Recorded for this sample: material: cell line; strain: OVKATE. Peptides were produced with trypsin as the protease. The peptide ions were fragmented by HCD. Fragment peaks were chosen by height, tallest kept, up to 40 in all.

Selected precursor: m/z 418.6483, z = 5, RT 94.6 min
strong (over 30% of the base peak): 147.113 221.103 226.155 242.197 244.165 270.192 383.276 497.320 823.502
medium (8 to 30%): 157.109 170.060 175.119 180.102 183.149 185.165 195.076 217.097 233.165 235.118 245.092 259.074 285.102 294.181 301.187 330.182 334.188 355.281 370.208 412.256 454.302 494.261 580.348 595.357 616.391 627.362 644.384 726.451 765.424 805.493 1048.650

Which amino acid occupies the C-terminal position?
Lysine, i.e. K.

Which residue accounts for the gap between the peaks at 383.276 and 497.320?
Taking the difference yields 114.044, in agreement with asparagine (N), residue mass 114.043.

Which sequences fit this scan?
{"RILNFLM[Oxidation]HPKPSGKPLPK": "99%"}

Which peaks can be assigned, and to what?
147.113 y1
244.165 y2
454.302 y4
726.451 y7
823.502 y8
412.256 y8++
1048.650 y10
270.192 b2
383.276 b3
497.320 b4
644.384 b5
226.155 y2-H2O
805.493 y8-H2O
627.362 b5-NH3
242.197 a2
355.281 a3
616.391 a5
235.118 internal HP
285.102 internal M[Oxidation]H
370.208 internal KPSG
580.348 internal PSGKPL
595.357 internal PKPSGK

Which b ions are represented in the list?
b2, b3, b4 and b5.

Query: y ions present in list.
y1, y2, y4, y7, y8 and y10.